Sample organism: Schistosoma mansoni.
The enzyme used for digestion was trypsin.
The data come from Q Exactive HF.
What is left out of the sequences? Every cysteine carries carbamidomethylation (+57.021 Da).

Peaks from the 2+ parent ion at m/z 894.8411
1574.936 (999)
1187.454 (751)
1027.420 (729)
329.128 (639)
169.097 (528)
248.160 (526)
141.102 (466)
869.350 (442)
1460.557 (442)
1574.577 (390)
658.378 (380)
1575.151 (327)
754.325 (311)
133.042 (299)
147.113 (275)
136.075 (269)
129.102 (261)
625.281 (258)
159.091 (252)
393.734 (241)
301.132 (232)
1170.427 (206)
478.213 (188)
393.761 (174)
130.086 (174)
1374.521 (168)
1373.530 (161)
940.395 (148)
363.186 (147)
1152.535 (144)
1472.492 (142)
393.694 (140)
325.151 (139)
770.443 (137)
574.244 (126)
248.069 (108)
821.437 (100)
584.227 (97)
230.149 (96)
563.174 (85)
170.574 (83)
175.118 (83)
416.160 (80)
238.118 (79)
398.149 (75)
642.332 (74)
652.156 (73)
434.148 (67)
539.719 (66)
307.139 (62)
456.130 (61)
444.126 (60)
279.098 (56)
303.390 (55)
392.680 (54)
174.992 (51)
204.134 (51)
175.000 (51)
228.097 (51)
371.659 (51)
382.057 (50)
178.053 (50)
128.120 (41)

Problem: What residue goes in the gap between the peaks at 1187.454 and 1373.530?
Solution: The interval measures 186.076 and matches tryptophan (W), residue mass 186.079.

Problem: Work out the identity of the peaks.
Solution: 147.11 = y1; 248.16 = y2; 363.19 = y3; 478.21 = y4; 625.28 = y5; 754.33 = y6; 869.35 = y7; 940.40 = y8; 1027.42 = y9; 1187.45 = y10; 1373.53 = y11; 1460.56 = y12; 169.10 = b2; 329.13 = b3; 416.16 = b4; 129.10 = y1-H2O; 130.09 = y1-NH3; 230.15 = y2-H2O; 1170.43 = y10-NH3; 398.15 = b4-H2O; 584.23 = b5-H2O; 141.10 = a2; 301.13 = a3; 248.07 = internal CS; 434.15 = internal CSW; 133.04 = imm. C(cam); 159.09 = imm. W; 1374.52 = y11 M+1

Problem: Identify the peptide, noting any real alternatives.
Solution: PACSWCSADEFDDTK (0.99)

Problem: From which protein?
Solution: Integrin beta (beta-Int1, E7BBC0), residues 45 to 59; the same sequence is also encoded elsewhere (other genes: 1).

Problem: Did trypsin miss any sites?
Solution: Zero missed sites.

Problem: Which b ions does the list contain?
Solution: b2, b3 and b4.

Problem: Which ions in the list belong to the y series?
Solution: y1, y2, y3, y4, y5, y6, y7, y8, y9, y10, y11 and y12.